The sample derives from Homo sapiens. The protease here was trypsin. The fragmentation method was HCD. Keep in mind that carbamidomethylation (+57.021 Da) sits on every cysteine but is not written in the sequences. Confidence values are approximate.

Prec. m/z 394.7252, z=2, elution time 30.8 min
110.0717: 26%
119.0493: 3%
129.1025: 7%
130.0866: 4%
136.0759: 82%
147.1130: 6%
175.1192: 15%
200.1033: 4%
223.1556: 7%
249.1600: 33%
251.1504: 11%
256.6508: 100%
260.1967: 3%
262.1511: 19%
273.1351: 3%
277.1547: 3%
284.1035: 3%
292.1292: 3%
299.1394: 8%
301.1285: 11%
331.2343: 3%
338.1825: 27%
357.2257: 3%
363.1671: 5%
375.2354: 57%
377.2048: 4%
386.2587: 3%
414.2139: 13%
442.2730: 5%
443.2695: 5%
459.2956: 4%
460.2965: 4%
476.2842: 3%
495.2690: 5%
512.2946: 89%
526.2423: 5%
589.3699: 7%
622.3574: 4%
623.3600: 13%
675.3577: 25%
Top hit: LYHLSR (fairly high)
PTMs: none; Chemical formula: C36H57N11O9; Theoretical neutral mass: 787.4341 Da; Precursor mass error: +2.2 ppm; Intensity explained: 83%; Bond coverage: 5 of 5
Ion assignments:
110.0717,imm H
136.0759,imm Y
175.1192,y1
223.1556,internal HL-CO
249.1600,a2
251.1504,internal HL
256.6508,y4^2
262.1511,y2
273.1351,internal YH-CO
277.1547,b2
301.1285,internal YH
338.1825,y5^2
357.2257,y3-H2O
375.2354,y3
414.2139,b3
495.2690,y4-NH3
512.2946,y4
675.3577,y5